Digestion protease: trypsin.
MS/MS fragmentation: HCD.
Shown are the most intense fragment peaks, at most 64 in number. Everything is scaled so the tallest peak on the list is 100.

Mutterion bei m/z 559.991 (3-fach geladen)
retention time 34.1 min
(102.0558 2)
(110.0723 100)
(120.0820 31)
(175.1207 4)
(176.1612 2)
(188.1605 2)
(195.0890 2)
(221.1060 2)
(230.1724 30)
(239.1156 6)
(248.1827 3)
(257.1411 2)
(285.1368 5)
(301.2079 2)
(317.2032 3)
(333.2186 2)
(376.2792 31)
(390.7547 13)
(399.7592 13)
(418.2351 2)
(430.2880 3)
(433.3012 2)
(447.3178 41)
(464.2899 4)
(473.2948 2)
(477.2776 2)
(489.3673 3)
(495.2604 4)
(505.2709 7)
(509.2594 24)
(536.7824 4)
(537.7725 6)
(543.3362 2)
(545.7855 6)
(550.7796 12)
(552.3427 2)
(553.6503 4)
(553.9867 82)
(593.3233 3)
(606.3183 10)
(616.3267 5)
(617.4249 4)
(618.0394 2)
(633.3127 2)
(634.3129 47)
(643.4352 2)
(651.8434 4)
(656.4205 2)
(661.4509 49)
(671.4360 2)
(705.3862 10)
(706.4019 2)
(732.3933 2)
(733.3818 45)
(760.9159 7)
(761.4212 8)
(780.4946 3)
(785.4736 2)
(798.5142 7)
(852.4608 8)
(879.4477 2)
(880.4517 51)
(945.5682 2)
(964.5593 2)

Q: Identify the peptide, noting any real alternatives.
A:
1. (tmt)-MGSEVFHTLAK(tmt) | high, 99%

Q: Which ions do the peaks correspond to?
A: Imm-E (102.06), Imm-H (110.07), Imm-F (120.08), internal-HT-H2O (221.11), cleaved tag (230.17), internal-HT (239.12), internal-FH-CO (257.14), internal-FH (285.14), a(1) (333.22), y(1) (376.28), y(5)-H2O 2+ (390.75), y(5) 2+ (399.76), b(2) (418.24), y(2)-NH3 (430.29), y(2) (447.32), y(6)-H2O 2+ (464.29), y(6) 2+ (473.29), a(3) (477.28), b(3) (505.27), b(7) 2+ (509.26), b(8)-H2O 2+ (550.78), precursor-H2O 3+ (553.99), a(4) (606.32), b(9) 2+ (616.33), b(4) (634.31), y(4)-H2O (643.44), b(10) 2+ (651.84), y(4) (661.45), a(5) (705.39), b(5) (733.38), y(5)-H2O (780.49), y(5) (798.51), a(6) (852.46), b(6) (880.45)

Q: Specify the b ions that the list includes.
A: b2, b3, b4, b5, b6, b7, b9 and b10.